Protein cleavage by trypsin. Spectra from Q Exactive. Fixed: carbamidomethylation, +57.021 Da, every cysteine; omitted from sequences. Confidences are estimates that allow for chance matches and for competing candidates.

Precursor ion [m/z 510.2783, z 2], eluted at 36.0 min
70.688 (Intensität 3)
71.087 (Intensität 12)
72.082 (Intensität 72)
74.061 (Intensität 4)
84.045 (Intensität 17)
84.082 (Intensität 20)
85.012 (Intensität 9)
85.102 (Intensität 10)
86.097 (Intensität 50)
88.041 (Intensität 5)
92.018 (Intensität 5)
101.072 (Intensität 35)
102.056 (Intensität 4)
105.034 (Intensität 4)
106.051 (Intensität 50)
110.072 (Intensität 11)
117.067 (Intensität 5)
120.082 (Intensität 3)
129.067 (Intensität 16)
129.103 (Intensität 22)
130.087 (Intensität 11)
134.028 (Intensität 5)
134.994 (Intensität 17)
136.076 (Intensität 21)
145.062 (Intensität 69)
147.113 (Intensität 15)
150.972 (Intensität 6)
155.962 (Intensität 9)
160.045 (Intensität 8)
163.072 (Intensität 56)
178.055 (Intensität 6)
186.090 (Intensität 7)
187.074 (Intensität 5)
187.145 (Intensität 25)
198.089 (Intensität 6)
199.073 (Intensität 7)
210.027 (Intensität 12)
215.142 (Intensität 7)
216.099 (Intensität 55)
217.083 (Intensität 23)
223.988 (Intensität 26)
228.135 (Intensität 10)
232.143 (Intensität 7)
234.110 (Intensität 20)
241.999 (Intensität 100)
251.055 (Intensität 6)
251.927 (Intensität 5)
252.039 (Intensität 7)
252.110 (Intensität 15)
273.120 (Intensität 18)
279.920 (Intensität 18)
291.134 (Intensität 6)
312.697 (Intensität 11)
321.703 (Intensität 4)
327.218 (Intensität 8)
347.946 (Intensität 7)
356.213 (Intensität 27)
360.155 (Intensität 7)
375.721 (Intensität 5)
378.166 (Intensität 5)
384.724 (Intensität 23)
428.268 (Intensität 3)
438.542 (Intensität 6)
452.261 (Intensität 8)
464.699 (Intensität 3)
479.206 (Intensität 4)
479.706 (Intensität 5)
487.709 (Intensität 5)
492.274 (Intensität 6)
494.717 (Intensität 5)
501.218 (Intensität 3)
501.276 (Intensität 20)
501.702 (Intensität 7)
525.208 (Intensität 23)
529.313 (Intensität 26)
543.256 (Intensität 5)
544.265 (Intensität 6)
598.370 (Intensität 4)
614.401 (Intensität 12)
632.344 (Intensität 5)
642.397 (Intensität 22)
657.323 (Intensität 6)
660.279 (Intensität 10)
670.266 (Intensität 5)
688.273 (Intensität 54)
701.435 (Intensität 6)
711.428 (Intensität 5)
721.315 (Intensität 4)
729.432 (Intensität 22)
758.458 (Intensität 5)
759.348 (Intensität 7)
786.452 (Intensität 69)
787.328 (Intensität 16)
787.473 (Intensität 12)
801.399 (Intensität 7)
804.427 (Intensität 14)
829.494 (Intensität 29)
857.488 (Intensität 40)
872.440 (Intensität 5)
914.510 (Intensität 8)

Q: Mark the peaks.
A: 106.05 is y1 +S | 163.07 is y2 +G | 234.11 is y3 +A | 291.13 is y4 +G | 378.17 is y5 +S | 327.22 is b3 +RAV | 428.27 is b4 +T | 529.31 is b5 +T | 642.40 is b6 +L | 321.70 is b6++ | 729.43 is b7 +S | 786.45 is b8 +G | 857.49 is b9 +A | 914.51 is b10 +G | 88.04 is y1-H2O | 145.06 is y2-H2O | 216.10 is y3-H2O | 273.12 is y4-H2O | 360.16 is y5-H2O | 312.70 is b6-H2O++ | 711.43 is b7-H2O | 356.21 is b7-H2O++ | 384.72 is b8-H2O++ | 614.40 is a6 | 701.44 is a7 | 758.46 is a8 | 829.49 is a9 | 501.28 is prec-H2O++ | 101.07 is int(GA-CO) | 129.07 is int(GA) | 186.09 is int(GAG) | 187.15 is int(TL-CO) | 215.14 is int(TL) | 72.08 is imm. V | 74.06 is imm. T | 86.10 is imm. L/I

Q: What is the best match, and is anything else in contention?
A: RAVTTLSGAGS
How sure: 99%
Alternatives: -